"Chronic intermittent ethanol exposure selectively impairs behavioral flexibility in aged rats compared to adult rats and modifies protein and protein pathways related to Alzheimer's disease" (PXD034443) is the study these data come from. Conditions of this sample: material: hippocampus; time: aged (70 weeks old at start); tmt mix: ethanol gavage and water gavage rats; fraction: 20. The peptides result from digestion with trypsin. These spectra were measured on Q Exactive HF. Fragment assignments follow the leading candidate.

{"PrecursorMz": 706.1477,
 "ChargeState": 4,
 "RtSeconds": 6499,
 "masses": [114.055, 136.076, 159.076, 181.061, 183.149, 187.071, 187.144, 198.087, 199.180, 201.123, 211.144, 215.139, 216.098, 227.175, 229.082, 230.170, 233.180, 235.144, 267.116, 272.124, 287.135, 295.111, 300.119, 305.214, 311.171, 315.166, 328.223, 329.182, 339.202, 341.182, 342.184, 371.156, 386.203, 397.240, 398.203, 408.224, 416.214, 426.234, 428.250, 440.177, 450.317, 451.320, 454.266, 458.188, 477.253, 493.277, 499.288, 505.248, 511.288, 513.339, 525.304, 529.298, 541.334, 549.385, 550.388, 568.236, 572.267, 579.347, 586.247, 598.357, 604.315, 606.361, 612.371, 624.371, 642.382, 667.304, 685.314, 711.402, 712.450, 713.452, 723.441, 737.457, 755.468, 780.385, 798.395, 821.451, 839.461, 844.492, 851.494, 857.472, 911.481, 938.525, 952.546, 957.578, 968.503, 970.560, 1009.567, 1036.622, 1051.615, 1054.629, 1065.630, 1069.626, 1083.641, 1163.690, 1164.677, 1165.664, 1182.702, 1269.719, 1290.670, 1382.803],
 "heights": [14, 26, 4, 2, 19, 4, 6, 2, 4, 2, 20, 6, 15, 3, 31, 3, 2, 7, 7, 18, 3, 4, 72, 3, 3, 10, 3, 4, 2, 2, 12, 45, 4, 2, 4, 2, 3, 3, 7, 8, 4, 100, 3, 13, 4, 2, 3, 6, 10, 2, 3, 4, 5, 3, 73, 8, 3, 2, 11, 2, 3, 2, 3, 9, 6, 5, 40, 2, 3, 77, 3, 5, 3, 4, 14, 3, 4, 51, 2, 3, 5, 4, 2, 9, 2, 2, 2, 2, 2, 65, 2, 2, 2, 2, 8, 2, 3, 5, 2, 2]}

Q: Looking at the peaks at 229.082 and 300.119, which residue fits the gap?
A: The gap amounts to 71.037; the matching residue is alanine (A) at residue mass 71.037.

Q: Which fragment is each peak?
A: 451.32 -> y(1), 550.39 -> y(2), 713.45 -> y(3), 844.49 -> y(4), 957.58 -> y(5), 1054.63 -> y(6), 1269.72 -> y(8), 1382.80 -> y(9), 114.06 -> b(1), 229.08 -> b(2), 300.12 -> b(3), 371.16 -> b(4), 458.19 -> b(5), 586.25 -> b(6), 685.31 -> b(7), 798.40 -> b(8), 911.48 -> b(9), 968.50 -> b(10), 1165.66 -> y(7)-NH3, 440.18 -> b(5)-H2O, 568.24 -> b(6)-H2O, 667.30 -> b(7)-H2O, 780.39 -> b(8)-H2O, 272.12 -> a(3), 159.08 -> int AS, 183.15 -> int PL-CO, 187.07 -> int DA, 187.14 -> int LT-CO, 198.09 -> int SQ-H2O, 199.18 -> int LL-CO, 201.12 -> int LS, 211.14 -> int PL, 215.14 -> int LT, 216.10 -> int SQ, 227.18 -> int LL, 267.12 -> int MY-CO, 287.14 -> int ASQ, 295.11 -> int MY, 311.17 -> int LSQ-H2O, 315.17 -> int SQV, 328.22 -> int LTI, 329.18 -> int LSQ, 339.20 -> int QPL, 342.18 -> int PLM, 386.20 -> int ASQV, 426.23 -> int LSQP, 428.25 -> int SQVL, 505.25 -> int PLMY, 604.32 -> int PLMYV, 136.08 -> immonium Y, 305.21 -> cleaved tag

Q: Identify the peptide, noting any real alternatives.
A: [Acetyl]-ADAASQVLLGSGLTILSQPLMYVK[TMTpro] 0.99

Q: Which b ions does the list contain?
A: b1, b2, b3, b4, b5, b6, b7, b8, b9 and b10.

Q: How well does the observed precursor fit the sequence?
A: Calc. m/z 706.1481, error -0.5 ppm.

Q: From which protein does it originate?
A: Mitochondrial carrier homolog 2 (C. elegans) (Predicted), isoform CRA_b (Mtch2_predicted, A6HN83), residues 2 to 25 (shared; other genes: 1).